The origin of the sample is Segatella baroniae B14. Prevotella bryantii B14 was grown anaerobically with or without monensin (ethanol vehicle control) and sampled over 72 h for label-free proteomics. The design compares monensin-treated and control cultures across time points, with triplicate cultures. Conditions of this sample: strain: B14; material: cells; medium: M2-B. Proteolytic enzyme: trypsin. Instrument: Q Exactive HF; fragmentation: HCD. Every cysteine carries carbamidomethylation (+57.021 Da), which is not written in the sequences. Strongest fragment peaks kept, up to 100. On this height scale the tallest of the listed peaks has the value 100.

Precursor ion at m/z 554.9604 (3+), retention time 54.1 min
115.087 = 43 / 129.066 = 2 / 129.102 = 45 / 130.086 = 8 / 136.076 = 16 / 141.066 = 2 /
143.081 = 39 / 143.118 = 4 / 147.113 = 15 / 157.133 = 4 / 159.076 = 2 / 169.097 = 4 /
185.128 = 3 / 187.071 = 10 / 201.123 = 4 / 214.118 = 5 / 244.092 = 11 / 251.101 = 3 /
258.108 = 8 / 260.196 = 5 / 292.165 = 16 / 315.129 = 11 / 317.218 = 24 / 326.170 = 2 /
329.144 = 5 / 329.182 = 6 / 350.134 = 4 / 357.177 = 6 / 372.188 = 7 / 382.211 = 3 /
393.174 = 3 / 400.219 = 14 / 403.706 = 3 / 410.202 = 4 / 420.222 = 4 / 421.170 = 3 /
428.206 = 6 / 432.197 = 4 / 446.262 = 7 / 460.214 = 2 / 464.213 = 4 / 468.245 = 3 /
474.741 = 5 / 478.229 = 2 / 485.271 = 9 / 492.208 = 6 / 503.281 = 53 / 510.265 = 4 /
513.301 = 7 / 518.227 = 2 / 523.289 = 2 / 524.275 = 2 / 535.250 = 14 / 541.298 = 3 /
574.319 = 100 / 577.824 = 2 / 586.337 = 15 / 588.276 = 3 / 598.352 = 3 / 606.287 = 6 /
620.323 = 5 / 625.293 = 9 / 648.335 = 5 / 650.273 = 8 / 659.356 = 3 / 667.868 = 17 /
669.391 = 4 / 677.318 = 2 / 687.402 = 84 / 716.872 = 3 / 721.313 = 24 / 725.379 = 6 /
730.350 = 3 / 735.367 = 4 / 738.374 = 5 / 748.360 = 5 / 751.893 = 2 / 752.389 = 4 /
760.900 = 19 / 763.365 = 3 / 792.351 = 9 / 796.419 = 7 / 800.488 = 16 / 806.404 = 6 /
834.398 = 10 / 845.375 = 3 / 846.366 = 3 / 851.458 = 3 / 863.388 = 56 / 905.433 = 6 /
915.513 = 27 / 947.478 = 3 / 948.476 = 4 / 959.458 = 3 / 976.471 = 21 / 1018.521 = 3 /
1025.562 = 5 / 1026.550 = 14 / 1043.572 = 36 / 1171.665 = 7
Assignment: AAADYKQDILAGEGIK
Confidence: high, 99%
PTMs: none
Elemental formula: C73H119N19O25
Mass error: -1.8 ppm
Intensity explained: 81%
Backbone bonds with an ion: 15 of 15
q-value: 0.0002
From protein: Peptidyl-prolyl cis-trans isomerase (PBR_0550, D8DZT5)
Residues: 150-165
Protein's organism: Segatella baroniae
Measured neutral mass: 1661.859 Da
Stretches of unproven order: none
Peak annotations:
mz,ion
115.087,a2
129.066,int. AG
129.102,y1-18
130.086,y1-17
136.076,imm. Y
143.081,b2
147.113,y1
157.133,int. LA-28
159.076,int. AD-28
185.128,int. LA
187.071,int. AD
214.118,b3
244.092,int. QD
258.108,int. AAD
260.196,y2
292.165,int. YK
315.129,int. AGEG
317.218,y3
329.144,b4
350.134,int. ADY
357.177,int. QDI
372.188,int. KQD
420.222,int. YKQ
421.170,int. AADY
432.197,b8^2
446.262,y4
464.213,a5
478.229,int. ADYK
485.271,y5-18
492.208,b5
503.281,y5
535.250,int. DYKQ
574.319,y6
577.824,y11-17^2
586.337,y11^2
659.356,y12-17^2
667.868,y12^2
669.391,y7-18
687.402,y7
716.872,y13-17^2
725.379,y13^2
730.350,b7-18
748.360,b7
751.893,y14-18^2
752.389,y14-17^2
760.900,y14^2
796.419,y15^2
800.488,y8
845.375,b8-18
846.366,b8-17
863.388,b8
915.513,y9
948.476,a9
976.471,b9
1025.562,y10-18
1026.550,y10-17
1043.572,y10
1171.665,y11
Probably mixed in: EELIDYATR (2+), giving y4 510.265, y5 625.293, y6 738.374, y7 851.458